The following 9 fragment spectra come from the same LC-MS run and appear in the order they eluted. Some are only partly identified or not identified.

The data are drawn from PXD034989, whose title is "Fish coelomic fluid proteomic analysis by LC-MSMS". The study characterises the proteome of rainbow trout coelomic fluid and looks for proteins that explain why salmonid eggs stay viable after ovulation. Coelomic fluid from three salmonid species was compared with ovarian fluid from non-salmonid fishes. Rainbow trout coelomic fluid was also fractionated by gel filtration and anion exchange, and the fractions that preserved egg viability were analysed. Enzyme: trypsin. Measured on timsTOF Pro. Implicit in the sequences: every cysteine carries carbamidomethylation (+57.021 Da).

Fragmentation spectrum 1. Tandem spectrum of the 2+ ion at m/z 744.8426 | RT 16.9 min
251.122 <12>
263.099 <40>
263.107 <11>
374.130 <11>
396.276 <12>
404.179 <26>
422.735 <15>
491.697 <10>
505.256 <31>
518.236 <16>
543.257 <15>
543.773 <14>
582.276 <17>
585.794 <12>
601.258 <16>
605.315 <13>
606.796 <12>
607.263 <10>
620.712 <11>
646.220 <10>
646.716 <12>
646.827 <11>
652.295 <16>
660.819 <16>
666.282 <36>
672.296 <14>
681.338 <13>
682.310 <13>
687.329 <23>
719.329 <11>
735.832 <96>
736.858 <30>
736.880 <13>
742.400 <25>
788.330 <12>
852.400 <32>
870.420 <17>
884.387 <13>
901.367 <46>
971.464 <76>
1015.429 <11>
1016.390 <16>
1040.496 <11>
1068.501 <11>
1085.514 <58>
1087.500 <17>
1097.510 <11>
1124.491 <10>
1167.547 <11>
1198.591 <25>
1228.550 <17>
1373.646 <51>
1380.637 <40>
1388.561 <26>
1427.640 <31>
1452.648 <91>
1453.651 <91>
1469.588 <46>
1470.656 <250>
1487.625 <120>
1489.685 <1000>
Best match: [+42.0106]-M[+15.9949]NITTQHTGHYK (prob. 0.50); or METRTSYPNSFR (prob. 0.05)
More than one peptide fits the precursor and some of the fragments.
Marked peaks for the first candidate: 605.315 = y5 | 870.420 = y7 +QH | 971.464 = y8 +T | 518.236 = b4 | 884.387 = b7 +TQH | 852.400 = y7-H2O | 601.258 = b5-H2O | 735.832 = parent-H2O²⁺

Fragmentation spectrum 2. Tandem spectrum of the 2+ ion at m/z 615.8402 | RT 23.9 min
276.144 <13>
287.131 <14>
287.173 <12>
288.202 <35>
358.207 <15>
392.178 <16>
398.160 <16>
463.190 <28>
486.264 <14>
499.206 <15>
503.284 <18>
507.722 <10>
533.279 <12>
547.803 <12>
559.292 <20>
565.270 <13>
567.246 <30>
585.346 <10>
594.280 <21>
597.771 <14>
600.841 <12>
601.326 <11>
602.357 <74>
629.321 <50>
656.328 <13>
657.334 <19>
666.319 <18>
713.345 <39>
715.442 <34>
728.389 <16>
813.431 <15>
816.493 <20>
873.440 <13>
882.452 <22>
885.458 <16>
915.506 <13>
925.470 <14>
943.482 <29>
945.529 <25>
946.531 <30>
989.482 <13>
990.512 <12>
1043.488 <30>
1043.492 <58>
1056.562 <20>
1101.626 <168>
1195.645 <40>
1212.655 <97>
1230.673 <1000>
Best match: ERETIVQSLR (prob. 0.99)
Calculated mass: 1229.6728 Da; Intensity explained: 71%; Bonds covered: 8 of 9
Marked peaks: 288.202 = y2 +LR | 503.284 = y4 +QS | 602.357 = y5 +V | 715.442 = y6 +I | 816.493 = y7 +T | 945.529 = y8 +E | 1101.626 = y9 +R | 629.321 = b5 | 728.389 = b6 +V | 943.482 = b8 +QS | 1056.562 = b9 +L | 358.207 = y3-NH3 | 486.264 = y4-NH3 | 398.160 = b3-NH3 | 499.206 = b4-NH3 | 925.470 = b8-H2O | 601.326 = a5 | 1230.673 = parent | 946.531 = y8 isotope

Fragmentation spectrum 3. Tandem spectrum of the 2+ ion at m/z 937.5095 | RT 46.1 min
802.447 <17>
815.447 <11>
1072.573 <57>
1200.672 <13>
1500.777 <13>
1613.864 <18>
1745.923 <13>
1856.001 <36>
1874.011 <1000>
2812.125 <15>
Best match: LMTGSIAKPYLTSHIGGK (prob. 0.90)
Calculated mass: 1873.0132 Da; Intensity explained: 95%; Bonds covered: 5 of 17
Marked peaks: 1072.573 = y10 | 1200.672 = y11 +K | 815.447 = y16²⁺ | 802.447 = b8 | 1500.777 = b14 | 1613.864 = b15 +I | 1874.011 = parent

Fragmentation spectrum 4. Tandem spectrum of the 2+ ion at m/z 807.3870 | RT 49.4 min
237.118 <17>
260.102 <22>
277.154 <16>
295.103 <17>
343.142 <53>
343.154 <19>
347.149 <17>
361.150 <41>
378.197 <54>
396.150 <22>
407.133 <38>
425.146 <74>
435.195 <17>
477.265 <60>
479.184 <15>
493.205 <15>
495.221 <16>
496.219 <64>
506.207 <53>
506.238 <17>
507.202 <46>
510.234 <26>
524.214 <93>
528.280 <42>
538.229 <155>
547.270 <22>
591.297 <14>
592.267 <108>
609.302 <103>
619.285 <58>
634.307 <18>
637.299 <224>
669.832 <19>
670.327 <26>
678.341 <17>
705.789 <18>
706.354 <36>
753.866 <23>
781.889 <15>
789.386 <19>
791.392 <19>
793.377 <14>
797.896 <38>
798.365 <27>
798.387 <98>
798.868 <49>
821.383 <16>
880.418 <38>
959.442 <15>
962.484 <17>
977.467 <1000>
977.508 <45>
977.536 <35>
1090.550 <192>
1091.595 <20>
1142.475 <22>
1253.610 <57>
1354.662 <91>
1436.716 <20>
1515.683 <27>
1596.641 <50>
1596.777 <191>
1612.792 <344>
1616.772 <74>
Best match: VCTYLPSSLSAQCK (prob. 0.99)
Calculated mass: 1612.7589 Da; Intensity explained: 61%; Bonds covered: 9 of 13
Marked peaks: 435.195 = y3 +QCK | 506.238 = y4 +A | 706.354 = y6 +LS | 793.377 = y7 +S | 880.418 = y8 +S | 977.467 = y9 +P | 1090.550 = y10 +L | 1253.610 = y11 +Y | 1354.662 = y12 +T | 260.102 = b2 +VC | 361.150 = b3 +T | 524.214 = b4 +Y | 637.299 = b5 +L | 821.383 = b7 +PS | 959.442 = y9-H2O | 343.142 = b3-H2O | 506.207 = b4-H2O | 619.285 = b5-H2O | 496.219 = a4 | 609.302 = a5 | 798.387 = parent-H2O²⁺ | 798.868 = parent-NH3²⁺ | 277.154 = int. YL | 425.146 = int. CTY | 538.229 = int. CTYL

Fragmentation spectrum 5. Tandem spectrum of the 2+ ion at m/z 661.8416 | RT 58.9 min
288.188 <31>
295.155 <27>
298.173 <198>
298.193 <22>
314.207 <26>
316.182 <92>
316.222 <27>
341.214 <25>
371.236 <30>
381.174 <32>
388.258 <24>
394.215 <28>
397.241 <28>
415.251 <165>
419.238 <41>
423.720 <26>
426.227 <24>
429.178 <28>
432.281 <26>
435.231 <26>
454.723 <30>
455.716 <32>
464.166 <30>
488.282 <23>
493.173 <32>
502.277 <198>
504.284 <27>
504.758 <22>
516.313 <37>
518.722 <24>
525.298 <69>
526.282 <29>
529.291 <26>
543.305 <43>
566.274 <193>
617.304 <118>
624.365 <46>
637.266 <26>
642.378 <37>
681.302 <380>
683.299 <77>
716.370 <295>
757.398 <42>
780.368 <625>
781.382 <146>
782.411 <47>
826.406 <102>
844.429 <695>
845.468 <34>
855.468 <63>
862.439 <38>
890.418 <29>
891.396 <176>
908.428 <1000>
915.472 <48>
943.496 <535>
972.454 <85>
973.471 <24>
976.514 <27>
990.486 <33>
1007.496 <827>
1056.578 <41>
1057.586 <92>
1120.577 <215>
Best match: TTIVQVDM[+15.9949]MIR (prob. 0.60); or TTIVQVDMM[+15.9949]IR (prob. 0.35)
Same sequence; the site is what is uncertain.
Marked peaks for the first candidate: 419.238 = y3 +MIR | 566.274 = y4 +M[+15.9949] | 681.302 = y5 +D | 780.368 = y6 +V | 908.428 = y7 +Q | 454.723 = y7²⁺ | 1007.496 = y8 +V | 1120.577 = y9 +I | 316.182 = b3 +TTI | 415.251 = b4 +V | 543.305 = b5 +Q | 642.378 = b6 +V | 757.398 = b7 +D | 502.277 = y4-CH4SO | 617.304 = y5-CH4SO | 716.370 = y6-CH4SO | 844.429 = y7-CH4SO | 890.418 = y7-H2O | 891.396 = y7-NH3 | 943.496 = y8-CH4SO | 1056.578 = y9-CH4SO | 298.173 = b3-H2O | 397.241 = b4-H2O | 525.298 = b5-H2O | 526.282 = b5-NH3 | 624.365 = b6-H2O | 288.188 = a3 | 314.207 = int. TIV | 341.214 = int. IVQ | 493.173 = int. VDM[+15.9949]M

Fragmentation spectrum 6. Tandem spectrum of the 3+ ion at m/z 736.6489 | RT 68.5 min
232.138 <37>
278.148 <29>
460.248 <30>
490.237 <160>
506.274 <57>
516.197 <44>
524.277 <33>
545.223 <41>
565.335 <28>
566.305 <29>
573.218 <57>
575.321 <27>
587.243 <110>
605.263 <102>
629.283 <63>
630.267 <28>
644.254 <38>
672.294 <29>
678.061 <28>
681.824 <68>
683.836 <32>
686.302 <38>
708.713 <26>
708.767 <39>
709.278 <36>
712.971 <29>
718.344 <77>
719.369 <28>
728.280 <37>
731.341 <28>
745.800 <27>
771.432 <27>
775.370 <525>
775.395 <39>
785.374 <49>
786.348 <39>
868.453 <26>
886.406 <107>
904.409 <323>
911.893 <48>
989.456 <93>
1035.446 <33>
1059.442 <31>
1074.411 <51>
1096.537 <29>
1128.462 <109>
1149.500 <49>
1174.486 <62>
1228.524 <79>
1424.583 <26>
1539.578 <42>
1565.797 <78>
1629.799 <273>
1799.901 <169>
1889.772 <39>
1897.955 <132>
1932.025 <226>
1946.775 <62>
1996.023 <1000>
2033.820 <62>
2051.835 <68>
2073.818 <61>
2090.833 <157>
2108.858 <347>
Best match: VGCAFHLCNNMEGLDWER (prob. 0.99)
Calculated mass: 2206.9347 Da; Intensity explained: 40%; Bonds covered: 12 of 17
Marked peaks: 490.237 = y3 +WER | 605.263 = y4 +D | 718.344 = y5 +L | 775.370 = y6 +G | 904.409 = y7 +E | 1035.446 = y8 +M | 1149.500 = y9 +N | 2051.835 = y16 | 2108.858 = y17 +G | 672.294 = b6 | 785.374 = b7 +L | 1059.442 = b9 +CN | 587.243 = b10²⁺ +N | 745.800 = b13²⁺ +MEG | 2033.820 = b17 | 886.406 = y7-H2O | 2090.833 = y17-H2O | 644.254 = b11-NH3²⁺ | 708.767 = b12-NH3²⁺ | 516.197 = int. CAFH

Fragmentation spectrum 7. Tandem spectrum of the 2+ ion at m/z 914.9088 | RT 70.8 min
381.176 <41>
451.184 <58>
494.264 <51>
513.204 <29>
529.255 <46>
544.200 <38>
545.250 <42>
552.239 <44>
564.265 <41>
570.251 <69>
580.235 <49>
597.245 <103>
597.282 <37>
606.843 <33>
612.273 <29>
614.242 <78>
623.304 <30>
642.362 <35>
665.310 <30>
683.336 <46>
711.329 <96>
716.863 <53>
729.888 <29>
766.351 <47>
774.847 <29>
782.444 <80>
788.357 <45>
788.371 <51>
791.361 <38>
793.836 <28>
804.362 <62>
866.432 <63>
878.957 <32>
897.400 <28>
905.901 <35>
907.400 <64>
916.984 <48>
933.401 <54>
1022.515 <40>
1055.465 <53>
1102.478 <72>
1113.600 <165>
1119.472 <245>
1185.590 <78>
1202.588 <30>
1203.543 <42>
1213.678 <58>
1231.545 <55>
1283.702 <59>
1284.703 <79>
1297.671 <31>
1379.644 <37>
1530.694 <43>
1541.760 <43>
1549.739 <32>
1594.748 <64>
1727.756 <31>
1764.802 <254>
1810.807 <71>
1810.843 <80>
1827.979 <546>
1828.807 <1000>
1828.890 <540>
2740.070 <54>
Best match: TYADFLGEQYM[+15.9949]ISM[+15.9949]K (prob. 0.90)
Calculated mass: 1827.8059 Da; Intensity explained: 27%; Bonds covered: 7 of 14
Marked peaks: 381.176 = y3 +SM[+15.9949]K | 494.264 = y4 +I | 804.362 = y6 +YM[+15.9949] | 1727.756 = y14 | 451.184 = b4 | 711.329 = b6 +FL | 897.400 = b8 +GE | 580.235 = b5-H2O | 683.336 = a6 | 905.901 = parent-H2O²⁺ | 1828.807 = parent

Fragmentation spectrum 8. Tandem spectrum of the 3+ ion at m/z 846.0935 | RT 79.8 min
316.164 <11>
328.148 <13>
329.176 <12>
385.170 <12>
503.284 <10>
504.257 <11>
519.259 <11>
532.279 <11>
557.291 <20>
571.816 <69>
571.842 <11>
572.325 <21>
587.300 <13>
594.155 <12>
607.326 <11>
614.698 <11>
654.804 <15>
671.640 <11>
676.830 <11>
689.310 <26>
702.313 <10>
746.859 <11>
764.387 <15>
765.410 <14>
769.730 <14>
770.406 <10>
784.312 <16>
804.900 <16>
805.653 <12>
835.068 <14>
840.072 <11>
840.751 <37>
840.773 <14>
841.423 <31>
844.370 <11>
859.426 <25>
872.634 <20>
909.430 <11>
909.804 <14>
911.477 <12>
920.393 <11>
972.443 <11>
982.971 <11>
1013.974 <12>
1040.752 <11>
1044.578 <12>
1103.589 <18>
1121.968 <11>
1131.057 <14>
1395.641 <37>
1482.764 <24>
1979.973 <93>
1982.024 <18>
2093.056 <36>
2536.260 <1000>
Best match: DNTLICHVTGFHPPDITIQVMK (prob. 0.90)
Calculated mass: 2535.2614 Da; Intensity explained: 64%; Bonds covered: 7 of 21
Marked peaks: 1044.578 = y9 | 1482.764 = y13 | 1979.973 = y17 | 2093.056 = y18 +I | 769.730 = y20³⁺ +TL | 557.291 = b5 | 1395.641 = b12 | 909.430 = b16²⁺ | 844.370 = b15-NH3²⁺ | 2536.260 = parent

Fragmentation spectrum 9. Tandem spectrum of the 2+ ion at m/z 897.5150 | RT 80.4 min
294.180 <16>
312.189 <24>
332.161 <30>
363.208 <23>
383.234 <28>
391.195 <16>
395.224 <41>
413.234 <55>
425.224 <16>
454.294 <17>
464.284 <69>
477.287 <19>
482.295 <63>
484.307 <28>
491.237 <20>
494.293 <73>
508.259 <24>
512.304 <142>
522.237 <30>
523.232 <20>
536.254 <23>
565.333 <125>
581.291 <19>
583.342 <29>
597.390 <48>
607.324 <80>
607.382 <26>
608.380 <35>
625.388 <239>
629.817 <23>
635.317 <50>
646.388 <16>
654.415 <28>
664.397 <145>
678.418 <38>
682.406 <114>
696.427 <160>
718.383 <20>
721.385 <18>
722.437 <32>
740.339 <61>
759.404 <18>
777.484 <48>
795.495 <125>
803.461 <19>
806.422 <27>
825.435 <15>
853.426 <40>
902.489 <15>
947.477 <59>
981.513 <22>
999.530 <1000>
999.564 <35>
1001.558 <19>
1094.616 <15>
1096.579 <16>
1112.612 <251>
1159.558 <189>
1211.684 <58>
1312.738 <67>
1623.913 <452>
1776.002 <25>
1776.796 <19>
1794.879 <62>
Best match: AVPTLTVLPPSSEELLK (prob. 0.90)
Calculated mass: 1793.0186 Da; Intensity explained: 66%; Bonds covered: 5 of 16
Marked peaks: 999.530 = y9 | 1112.612 = y10 +L | 1211.684 = y11 +V | 1312.738 = y12 +T | 1623.913 = y15 +PTL | 482.295 = b5 | 583.342 = b6 +T | 682.406 = b7 +V | 795.495 = b8 +L | 484.307 = y4-H2O | 981.513 = y9-H2O | 803.461 = y15-H2O²⁺ | 464.284 = b5-H2O | 565.333 = b6-H2O | 664.397 = b7-H2O | 777.484 = b8-H2O | 654.415 = a7 | 294.180 = int. PTL-H2O | 312.189 = int. PTL | 395.224 = int. LPPS | 512.304 = int. PTLTV | 625.388 = int. PTLTVL
Apparently also in the isolation window: MLSGFVPDPESLNM[+15.9949]LK/2 at m/z 897.44, with 332.161 = b3 | 536.254 = b5 | 635.317 = b6 | 721.385 = y6 | 947.477 = y8 | 1159.558 = y10